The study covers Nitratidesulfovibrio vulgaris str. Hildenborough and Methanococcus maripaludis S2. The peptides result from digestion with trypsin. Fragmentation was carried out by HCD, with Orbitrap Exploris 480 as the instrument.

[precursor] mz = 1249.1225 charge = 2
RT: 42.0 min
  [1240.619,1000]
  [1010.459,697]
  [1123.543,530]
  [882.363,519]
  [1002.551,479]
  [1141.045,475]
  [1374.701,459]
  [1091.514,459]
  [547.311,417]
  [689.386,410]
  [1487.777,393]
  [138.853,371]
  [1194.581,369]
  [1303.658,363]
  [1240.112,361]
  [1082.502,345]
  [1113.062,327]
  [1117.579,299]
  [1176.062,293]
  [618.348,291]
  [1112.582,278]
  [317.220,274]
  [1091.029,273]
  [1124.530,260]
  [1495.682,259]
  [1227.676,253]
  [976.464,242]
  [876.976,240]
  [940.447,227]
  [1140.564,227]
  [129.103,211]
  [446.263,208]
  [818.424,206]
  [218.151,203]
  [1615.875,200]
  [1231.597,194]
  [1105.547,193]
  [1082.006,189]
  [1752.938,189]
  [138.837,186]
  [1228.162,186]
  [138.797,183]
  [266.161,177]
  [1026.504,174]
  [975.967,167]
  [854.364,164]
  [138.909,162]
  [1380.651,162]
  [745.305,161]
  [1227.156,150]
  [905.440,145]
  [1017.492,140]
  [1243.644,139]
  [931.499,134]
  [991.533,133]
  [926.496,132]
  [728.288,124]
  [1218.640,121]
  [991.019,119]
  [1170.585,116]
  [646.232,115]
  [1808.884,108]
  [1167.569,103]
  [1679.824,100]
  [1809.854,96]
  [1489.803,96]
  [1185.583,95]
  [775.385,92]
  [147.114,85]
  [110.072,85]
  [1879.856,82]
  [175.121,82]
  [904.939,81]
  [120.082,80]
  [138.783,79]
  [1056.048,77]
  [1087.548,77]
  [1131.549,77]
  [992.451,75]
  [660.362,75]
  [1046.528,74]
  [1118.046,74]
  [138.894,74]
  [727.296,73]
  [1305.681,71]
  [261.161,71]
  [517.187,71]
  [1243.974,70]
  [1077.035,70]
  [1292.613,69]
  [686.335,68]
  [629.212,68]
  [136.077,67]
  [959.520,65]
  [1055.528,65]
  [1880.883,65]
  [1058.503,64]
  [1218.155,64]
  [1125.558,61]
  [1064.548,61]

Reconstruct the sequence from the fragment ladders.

The precursor, m/z 1249.1225 with charge state 2+, has neutral mass 2496.230 Da.

The y series goes from the C-terminus, and its starting value is water plus a proton (19.018):
y1 147.114: +128.096 = K
y2 218.151: +71.037 = A
y3 317.220: +99.069 = V
y4 446.263: +129.043 = E
y5 547.311: +101.048 = T
y6 618.348: +71.037 = A
y7 689.386: +71.038 = A
y8 818.424: +129.038 = E
y9 931.499: +113.075 = L/I
y10 1002.551: +71.052 = A
y11 1117.579: +115.028 = D
y12 1303.658: +186.079 = W
y13 1374.701: +71.043 = A
y14 1487.777: +113.076 = L/I
y15 1615.875: +128.098 = K
y16 1752.938: +137.063 = H
Whole peptide (MH+) minus the last y ion: 744.30 = a gap, left open

Reading from the N-terminal end, the b series starts at a proton (1.007):
b(n) 517.187: +516.180 = a gap, left open
b(n) 646.232: +129.045 = E
b(n) 745.305: +99.073 = V
b(n) 882.363: +137.058 = H
b(n) 1010.459: +128.096 = K
b(n) 1123.543: +113.084 = L/I
b(n) 1194.581: +71.038 = A
b(n) 1380.651: +186.070 = W
b(n) 1495.682: +115.031 = D

Putting the steps together: [gap 516.180]EVHKLAWDALEAATEVAK. This is not a full sequence. Any L could be I.

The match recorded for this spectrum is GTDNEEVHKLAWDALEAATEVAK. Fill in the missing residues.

516.180 = GTDNE (calculated 516.182)
Whole peptide: calculated 2496.213 Da, measured 2496.230.

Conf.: 99%
Ions assigned: 147.114 y1 +K | 218.151 y2 +A | 317.220 y3 +V | 446.263 y4 +E | 547.311 y5 +T | 618.348 y6 +A | 689.386 y7 +A | 818.424 y8 +E | 931.499 y9 +L | 1002.551 y10 +A | 1117.579 y11 +D | 1303.658 y12 +W | 1374.701 y13 +A | 1487.777 y14 +L | 1615.875 y15 +K | 1752.938 y16 +H | 876.976 y16++ | 926.496 y17++ +V | 991.019 y18++ +E | 1112.582 y20++ +NE | 517.187 b5 | 646.232 b6 +E | 745.305 b7 +V | 882.363 b8 +H | 1010.459 b9 +K | 1123.543 b10 +L | 1194.581 b11 +A | 1380.651 b12 +W | 1495.682 b13 +D | 1679.824 b15 +AL | 904.939 b16++ +E | 940.447 b17++ +A | 975.967 b18++ +A | 1026.504 b19++ +T | 1091.029 b20++ +E | 1140.564 b21++ +V | 1176.062 b22++ +A | 129.103 y1-H2O | 1046.528 y19-H2O++ | 629.212 b6-NH3 | 727.296 b7-H2O | 728.288 b7-NH3 | 992.451 b9-H2O | 1105.547 b10-H2O | 1017.492 b19-H2O++ | 1082.006 b20-H2O++ | 1082.502 b20-NH3++ | 1131.549 b21-H2O++ | 1167.569 b22-NH3++ | 854.364 a8 | 1240.112 parent-H2O++ | 1240.619 parent-NH3++ | 266.161 internal HK | 110.072 imm(H) | 905.440 b16++ isotope | 976.464 b18++ isotope